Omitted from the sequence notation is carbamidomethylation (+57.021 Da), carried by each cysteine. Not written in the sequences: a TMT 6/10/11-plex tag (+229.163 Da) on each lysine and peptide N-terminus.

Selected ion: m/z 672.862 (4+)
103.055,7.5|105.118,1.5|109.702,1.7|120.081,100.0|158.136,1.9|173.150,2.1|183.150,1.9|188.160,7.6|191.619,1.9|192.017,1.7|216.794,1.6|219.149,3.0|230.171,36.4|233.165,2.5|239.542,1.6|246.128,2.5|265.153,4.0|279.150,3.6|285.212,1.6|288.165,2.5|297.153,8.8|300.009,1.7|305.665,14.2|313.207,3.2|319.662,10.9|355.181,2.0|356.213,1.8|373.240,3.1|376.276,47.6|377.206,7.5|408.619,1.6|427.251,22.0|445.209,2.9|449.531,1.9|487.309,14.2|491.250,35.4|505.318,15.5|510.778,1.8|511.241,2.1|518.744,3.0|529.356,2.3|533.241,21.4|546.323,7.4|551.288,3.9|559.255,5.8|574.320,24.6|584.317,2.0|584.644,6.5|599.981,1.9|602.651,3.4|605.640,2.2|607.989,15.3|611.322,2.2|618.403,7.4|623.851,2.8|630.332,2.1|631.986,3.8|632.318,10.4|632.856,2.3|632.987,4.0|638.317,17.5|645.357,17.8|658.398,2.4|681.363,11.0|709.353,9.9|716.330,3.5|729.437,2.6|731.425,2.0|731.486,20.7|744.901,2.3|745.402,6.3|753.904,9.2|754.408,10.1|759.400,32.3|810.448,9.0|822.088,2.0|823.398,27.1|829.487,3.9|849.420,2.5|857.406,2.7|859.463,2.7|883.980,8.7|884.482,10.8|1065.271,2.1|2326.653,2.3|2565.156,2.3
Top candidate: M(ox)NFANVFIGANPLAVDLLEK with a calcium ion in place of two protons (+37.947 Da) (unlocalised) [0.90]
Matched peaks: 120.081 = imm F, 376.276 = y1, 230.171 = whole tag, 491.250 = b2, 759.400 = b5-CH4SO, 823.398 = b5, 574.320 = b3-CH4SO, 427.251 = b2-CH4SO, 731.486 = y4, 645.357 = b4-CH4SO, 638.317 = b3, 505.318 = y2, 487.309 = y2-H2O, 681.363 = y10-NH3(2+), 884.482 = y14(2+)+i, 754.408 = y12(2+)+i, 709.353 = b4, 753.904 = y12(2+), 810.448 = y13(2+), 883.980 = y14(2+), 377.206 = b1, 618.403 = y3, 623.851 = y9-H2O(2+), 744.901 = y12-H2O(2+), 632.856 = y9(2+)

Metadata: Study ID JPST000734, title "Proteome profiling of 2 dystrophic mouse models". Sample source (organism): Mus musculus. Sample conditions: strain: C57BL/6 background; material: tibialis anterior muscle; health: mixed: healthy and Duchenne muscular dystrophy models; time: 80 weeks of age; multiplexed genotypes: wild type, mdx, mdx52 (3 mice each); fraction: IEF fraction 51. Protease for the digest: trypsin. For these measurements the instrument was Q Exactive and fragmentation was done by HCD.